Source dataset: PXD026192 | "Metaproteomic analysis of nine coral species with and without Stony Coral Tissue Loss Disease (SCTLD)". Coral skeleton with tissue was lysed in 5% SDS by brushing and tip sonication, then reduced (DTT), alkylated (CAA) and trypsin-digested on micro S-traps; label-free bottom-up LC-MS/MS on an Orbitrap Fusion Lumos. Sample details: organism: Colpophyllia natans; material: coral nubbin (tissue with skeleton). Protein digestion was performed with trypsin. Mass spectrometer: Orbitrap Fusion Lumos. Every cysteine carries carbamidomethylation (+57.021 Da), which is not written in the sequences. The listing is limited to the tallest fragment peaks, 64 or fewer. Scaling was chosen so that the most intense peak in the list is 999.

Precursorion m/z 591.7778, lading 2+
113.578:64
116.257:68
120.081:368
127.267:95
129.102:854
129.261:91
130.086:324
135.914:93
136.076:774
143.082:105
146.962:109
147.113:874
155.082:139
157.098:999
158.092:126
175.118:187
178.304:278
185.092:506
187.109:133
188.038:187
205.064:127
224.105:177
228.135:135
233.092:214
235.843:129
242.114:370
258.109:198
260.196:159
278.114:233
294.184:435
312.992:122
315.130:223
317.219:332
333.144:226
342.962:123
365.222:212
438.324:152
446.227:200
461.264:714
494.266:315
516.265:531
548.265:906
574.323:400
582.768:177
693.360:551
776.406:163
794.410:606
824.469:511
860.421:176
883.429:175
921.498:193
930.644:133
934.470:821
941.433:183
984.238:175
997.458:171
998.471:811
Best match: SPGM[+15.9949]TAQEAFK [99%]
Molecular formula: C50H79N13O18S; Mass error: +2.0 ppm; Cleavages seen: 9 of 10; Stretches of unproven order: A6-Q7
Fragment matches: 147.11 -> y1, 294.18 -> y2, 365.22 -> y3, 494.27 -> y4, 693.36 -> y6, 794.41 -> y7, 998.47 -> y9, 548.27 -> y10^2, 185.09 -> b2, 242.11 -> b3, 129.10 -> y1-H2O, 130.09 -> y1-NH3, 776.41 -> y7-H2O, 934.47 -> y9-CH4SO, 516.27 -> y10-CH4SO^2, 224.11 -> b3-H2O, 157.10 -> a2, 582.77 -> prec-H2O^2, 155.08 -> int(PG), 205.06 -> int(GM[+15.9949]), 258.11 -> int(QE), 120.08 -> immonium F